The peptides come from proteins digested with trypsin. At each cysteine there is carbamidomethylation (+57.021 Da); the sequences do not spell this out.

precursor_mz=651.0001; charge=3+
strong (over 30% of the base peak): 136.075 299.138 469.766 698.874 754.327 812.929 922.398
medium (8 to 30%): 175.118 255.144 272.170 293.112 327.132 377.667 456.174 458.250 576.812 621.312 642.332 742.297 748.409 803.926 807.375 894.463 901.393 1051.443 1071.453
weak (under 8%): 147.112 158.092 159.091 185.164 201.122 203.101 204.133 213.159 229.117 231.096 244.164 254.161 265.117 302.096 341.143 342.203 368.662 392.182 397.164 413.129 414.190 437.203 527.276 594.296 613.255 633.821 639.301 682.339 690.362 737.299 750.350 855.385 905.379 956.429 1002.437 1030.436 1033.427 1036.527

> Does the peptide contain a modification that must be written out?
Nope.

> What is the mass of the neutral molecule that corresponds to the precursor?
It is 1949.978 Da, since (m/z − 1.00728) × 3 gives that value.

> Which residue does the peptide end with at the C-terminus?
Arginine, symbol R.

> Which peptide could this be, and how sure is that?
YYEVIMVDTAHNAIRR [0.99]

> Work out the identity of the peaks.
mz,ion
136.075,Imm-Y
299.138,a2
812.929,y14^2+
698.874,y12^2+
469.766,y8^2+
175.118,y1
748.409,y13^2+
642.332,y11^2+
327.132,b2
894.463,y15^2+
456.174,b3
803.926,y14-H2O^2+
293.112,internal YE
576.812,y10^2+
229.117,internal EV
201.122,internal EV-CO
690.362,y12-NH3^2+
633.821,y11-NH3^2+
392.182,internal YEV
342.203,internal EVI
1036.527,y9-NH3
527.276,y9^2+
265.117,internal YE-CO
185.164,internal VI-CO
158.092,y1-NH3
213.159,internal VI

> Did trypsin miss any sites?
After R15; 1 in total.